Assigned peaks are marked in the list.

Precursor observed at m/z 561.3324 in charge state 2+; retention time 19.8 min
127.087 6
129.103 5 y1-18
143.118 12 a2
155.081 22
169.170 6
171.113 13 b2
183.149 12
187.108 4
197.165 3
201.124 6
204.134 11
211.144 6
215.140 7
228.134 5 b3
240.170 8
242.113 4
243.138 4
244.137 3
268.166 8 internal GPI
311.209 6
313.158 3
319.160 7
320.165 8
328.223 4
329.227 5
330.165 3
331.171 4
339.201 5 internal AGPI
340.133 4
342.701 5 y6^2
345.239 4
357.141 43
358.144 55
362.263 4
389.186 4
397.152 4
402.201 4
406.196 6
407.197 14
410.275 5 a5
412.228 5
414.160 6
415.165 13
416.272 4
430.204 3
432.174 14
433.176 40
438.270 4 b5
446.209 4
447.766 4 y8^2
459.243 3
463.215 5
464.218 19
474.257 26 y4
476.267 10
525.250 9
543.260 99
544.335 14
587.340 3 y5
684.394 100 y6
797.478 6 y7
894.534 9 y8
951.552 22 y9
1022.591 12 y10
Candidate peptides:
- VAGPIPLPTEK, 0.99
Formula: C52H88N12O15
Monoisotopic mass: 1120.6492 Da
Intensity explained: 31%
Bond coverage: 7 of 10
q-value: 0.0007
Measured neutral mass: 1120.650 Da
Order not fixed by the main ion series: P8-K11

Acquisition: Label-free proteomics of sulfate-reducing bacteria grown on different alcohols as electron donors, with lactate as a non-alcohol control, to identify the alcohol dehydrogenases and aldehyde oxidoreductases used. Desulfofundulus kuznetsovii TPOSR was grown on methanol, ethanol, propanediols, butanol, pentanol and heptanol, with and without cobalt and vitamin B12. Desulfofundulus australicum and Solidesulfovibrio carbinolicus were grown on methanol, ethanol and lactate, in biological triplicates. Experimental condition: organism: Desulfofundulus kuznetsovii; strain: TPOSR; material: cells; genotype: wild type; treatment: electron donor: butanol; dose: 5 mM; medium: sulfate basal medium with cobalt and vitamin B12; time: mid-exponential phase; setting: 55 °C. Proteins were proteolysed with trypsin. Which instrument and fragmentation? Orbitrap Exploris 480 and HCD.